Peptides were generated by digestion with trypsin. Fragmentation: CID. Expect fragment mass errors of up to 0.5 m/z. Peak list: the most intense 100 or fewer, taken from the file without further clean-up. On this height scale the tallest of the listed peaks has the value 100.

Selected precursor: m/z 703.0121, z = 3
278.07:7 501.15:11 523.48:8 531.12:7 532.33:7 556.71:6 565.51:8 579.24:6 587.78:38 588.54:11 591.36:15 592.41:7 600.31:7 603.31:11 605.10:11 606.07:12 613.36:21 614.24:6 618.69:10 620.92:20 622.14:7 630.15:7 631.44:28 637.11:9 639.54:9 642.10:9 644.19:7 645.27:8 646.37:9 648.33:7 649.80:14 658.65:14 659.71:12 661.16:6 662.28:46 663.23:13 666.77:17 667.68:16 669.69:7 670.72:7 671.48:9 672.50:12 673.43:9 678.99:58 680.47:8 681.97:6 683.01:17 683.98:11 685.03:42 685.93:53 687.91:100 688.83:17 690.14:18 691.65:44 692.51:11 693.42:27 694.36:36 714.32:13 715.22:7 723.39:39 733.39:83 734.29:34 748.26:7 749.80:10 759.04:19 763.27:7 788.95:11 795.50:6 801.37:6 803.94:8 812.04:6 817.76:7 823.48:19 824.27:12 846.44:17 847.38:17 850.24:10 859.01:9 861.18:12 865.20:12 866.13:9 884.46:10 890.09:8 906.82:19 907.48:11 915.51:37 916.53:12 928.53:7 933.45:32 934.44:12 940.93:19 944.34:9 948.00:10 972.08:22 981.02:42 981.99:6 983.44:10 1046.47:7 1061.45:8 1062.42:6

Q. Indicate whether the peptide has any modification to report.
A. No, nothing to report.

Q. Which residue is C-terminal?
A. Lysine (K).

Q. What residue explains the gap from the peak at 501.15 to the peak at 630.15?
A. The residue matching the gap of 129.00 is glutamate (E), residue mass 129.04.

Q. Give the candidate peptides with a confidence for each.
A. NKEEESSELQSLAAEALMK (very strong)

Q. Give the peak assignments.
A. {"687.91": "b12²⁺", "733.39": "y7", "678.99": "b12-H2O²⁺", "662.28": "y6", "981.02": "b18²⁺", "723.39": "b13²⁺", "587.78": "y11²⁺ or b10²⁺", "915.51": "b17²⁺", "734.29": "y7+i", "933.45": "y9 or b8", "631.44": "b11²⁺", "823.48": "b15²⁺", "759.04": "b14²⁺", "846.44": "y8", "591.36": "y5", "663.23": "y6+i", "501.15": "b4", "859.01": "b16²⁺", "645.27": "y6-NH3", "1061.45": "y10", "803.94": "y15²⁺", "630.15": "b5", "278.07": "y2", "1046.47": "b9", "592.41": "y5+i", "1062.42": "y10+i"}

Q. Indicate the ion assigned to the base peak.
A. m/z 687.91 is b12²⁺: the first 12 residues (NKEEESSELQSL), charge 2+.

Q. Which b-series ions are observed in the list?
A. b4, b5, b9, b11, b12, b13, b14, b15, b16, b17 and b18.